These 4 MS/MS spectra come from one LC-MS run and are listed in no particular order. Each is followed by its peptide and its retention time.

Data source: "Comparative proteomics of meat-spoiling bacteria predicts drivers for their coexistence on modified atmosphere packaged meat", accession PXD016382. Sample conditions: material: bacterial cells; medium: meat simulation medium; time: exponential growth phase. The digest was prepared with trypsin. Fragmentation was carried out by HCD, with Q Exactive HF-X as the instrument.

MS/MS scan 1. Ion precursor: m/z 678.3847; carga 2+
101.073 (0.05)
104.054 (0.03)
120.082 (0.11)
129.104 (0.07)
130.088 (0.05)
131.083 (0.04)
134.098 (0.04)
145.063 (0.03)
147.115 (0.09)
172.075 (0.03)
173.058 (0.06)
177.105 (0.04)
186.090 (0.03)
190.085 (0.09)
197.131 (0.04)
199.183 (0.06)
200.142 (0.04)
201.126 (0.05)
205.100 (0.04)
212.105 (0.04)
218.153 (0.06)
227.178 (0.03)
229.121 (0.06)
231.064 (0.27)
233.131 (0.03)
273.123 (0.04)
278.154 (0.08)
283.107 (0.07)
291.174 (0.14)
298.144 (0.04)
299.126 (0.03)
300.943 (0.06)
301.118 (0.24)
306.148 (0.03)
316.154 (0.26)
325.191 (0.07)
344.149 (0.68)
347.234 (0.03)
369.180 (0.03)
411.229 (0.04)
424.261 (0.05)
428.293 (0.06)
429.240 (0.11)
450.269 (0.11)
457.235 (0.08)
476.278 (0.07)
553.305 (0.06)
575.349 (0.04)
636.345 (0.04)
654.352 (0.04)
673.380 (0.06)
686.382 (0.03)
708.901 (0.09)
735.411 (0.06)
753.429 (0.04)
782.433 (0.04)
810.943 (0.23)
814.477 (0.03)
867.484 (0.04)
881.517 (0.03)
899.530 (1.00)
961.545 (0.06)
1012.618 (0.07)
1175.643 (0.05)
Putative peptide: N(+0.98)DLIPNLVETVK (prob. 0.98)
Fragment ions: 129.104 = y1-H2O | 130.088 = y1-NH3 | 147.115 = y1 | 199.183 = internal LI-CO | 201.126 = internal TV | 212.105 = internal PN | 227.178 = internal LI | 229.121 = internal DL | 231.064 = b2 | 316.154 = a3 | 325.191 = internal IPN | 344.149 = b3 | 347.234 = y3 | 424.261 = internal PNLV | 429.240 = a4 | 450.269 = y8++ | 457.235 = b4 | 476.278 = y4 | 553.305 = internal PNLVE | 575.349 = y5 | 654.352 = internal PNLVET | 881.517 = y8-H2O | 899.530 = y8 | 1012.618 = y9
Recorded at 59.6 min

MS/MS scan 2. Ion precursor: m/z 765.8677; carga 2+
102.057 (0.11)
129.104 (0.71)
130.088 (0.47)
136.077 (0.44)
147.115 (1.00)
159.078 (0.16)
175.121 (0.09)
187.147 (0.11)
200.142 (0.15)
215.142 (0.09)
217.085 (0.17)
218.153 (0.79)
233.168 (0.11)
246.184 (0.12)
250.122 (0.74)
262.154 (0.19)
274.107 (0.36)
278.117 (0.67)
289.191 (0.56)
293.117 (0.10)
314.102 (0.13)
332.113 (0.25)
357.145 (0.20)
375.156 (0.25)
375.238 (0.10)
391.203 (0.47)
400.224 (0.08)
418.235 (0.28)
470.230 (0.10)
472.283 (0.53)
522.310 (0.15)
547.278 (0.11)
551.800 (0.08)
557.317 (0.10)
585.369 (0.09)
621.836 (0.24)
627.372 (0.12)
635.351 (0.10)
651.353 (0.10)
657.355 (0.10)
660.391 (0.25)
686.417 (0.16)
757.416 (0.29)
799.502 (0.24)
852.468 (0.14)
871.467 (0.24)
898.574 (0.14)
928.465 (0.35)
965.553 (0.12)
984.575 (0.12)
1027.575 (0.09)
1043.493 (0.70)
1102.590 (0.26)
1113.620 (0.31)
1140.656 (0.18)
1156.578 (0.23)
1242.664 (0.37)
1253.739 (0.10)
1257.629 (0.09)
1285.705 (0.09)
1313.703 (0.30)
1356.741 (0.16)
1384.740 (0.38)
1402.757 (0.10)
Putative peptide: TGDTLDYNEFISR (prob. 0.99)
Fragment ions: 102.057 = immonium E | 136.077 = immonium Y | 159.078 = b2 | 175.121 = y1 | 262.154 = y2 | 274.107 = b3 | 357.145 = b4-H2O | 375.156 = b4 | 375.238 = y3 | 470.230 = b5-H2O | 522.310 = y4 | 651.353 = y5 | 928.465 = y7 | 1043.493 = y8 | 1156.578 = y9 | 1257.629 = y10
Recorded at 49.5 min

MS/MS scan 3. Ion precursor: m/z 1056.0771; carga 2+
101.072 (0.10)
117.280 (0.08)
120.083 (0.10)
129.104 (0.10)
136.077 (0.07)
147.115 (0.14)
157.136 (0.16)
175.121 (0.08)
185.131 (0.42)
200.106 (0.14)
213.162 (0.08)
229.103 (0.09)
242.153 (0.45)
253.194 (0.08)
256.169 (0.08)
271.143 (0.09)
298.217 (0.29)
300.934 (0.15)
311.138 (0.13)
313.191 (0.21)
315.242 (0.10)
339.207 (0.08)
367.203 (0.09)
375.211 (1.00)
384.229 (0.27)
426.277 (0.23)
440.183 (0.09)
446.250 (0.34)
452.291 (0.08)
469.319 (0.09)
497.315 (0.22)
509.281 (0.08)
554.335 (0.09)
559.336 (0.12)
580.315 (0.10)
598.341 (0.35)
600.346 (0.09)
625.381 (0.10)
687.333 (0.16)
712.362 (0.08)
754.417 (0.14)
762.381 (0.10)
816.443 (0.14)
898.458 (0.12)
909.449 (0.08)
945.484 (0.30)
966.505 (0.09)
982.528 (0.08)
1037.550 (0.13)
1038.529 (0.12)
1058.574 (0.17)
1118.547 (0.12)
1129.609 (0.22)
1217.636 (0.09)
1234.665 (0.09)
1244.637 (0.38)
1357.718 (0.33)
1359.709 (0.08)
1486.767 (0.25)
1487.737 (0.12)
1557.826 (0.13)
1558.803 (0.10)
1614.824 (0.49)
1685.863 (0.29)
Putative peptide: ALIQAGAELDAIEEQLAPMK (prob. 0.99)
Fragment ions: 101.072 = immonium Q | 129.104 = y1-H2O | 147.115 = y1 | 157.136 = a2 | 185.131 = b2 | 200.106 = internal QA | 229.103 = internal PM | 242.153 = internal IQ | 298.217 = b3 | 313.191 = internal IQA | 375.211 = y3 | 426.277 = b4 | 446.250 = y4 | 469.319 = a5 | 497.315 = b5 | 554.335 = b6 | 559.336 = y5 | 625.381 = b7 | 754.417 = b8 | 816.443 = y7 | 898.458 = y17-H2O++ | 945.484 = y8 | 982.528 = b10 | 1058.574 = y9 | 1129.609 = y10 | 1244.637 = y11 | 1357.718 = y12 | 1486.767 = y13 | 1614.824 = y15 | 1685.863 = y16
Recorded at 63.3 min

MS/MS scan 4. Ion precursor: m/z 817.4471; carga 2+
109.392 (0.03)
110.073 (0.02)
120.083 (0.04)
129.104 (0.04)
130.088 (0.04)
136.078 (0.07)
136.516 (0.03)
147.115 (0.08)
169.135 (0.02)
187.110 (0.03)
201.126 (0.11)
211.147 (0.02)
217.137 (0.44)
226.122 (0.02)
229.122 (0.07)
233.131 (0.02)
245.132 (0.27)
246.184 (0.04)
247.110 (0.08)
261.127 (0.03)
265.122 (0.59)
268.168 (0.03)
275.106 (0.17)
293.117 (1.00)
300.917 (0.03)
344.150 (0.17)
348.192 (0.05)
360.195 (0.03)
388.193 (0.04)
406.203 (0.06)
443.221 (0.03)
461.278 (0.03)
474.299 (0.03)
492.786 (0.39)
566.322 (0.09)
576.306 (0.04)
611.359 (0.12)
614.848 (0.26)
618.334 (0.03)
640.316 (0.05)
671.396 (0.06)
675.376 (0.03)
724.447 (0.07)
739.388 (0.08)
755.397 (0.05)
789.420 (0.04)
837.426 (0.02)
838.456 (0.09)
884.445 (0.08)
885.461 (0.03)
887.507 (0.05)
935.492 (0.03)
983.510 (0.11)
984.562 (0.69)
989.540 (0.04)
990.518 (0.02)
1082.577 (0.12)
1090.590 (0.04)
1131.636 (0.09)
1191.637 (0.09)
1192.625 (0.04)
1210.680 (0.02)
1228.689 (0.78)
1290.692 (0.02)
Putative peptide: EYIPFPYLHEVVK (prob. 0.99)
Fragment ions: 110.073 = immonium H | 120.083 = immonium F | 129.104 = y1-H2O | 130.088 = y1-NH3 | 136.078 = immonium Y | 147.115 = y1 | 201.126 = internal EV-CO | 211.147 = internal IP | 217.137 = internal PF-CO | 229.122 = internal EV | 233.131 = internal PY-CO | 245.132 = internal PF | 246.184 = y2 | 261.127 = internal PY | 265.122 = a2 | 275.106 = b2-H2O | 293.117 = b2 | 388.193 = b3-H2O | 406.203 = b3 | 474.299 = y4 | 492.786 = y8++ | 566.322 = y9++ | 611.359 = y5 | 614.848 = y10++ | 618.334 = internal PFPYL | 640.316 = internal PYLHE | 671.396 = y11++ | 724.447 = y6 | 739.388 = internal PYLHEV | 755.397 = internal PFPYLH | 887.507 = y7 | 984.562 = y8 | 1131.636 = y9 | 1210.680 = y10-H2O | 1228.689 = y10
Recorded at 55.4 min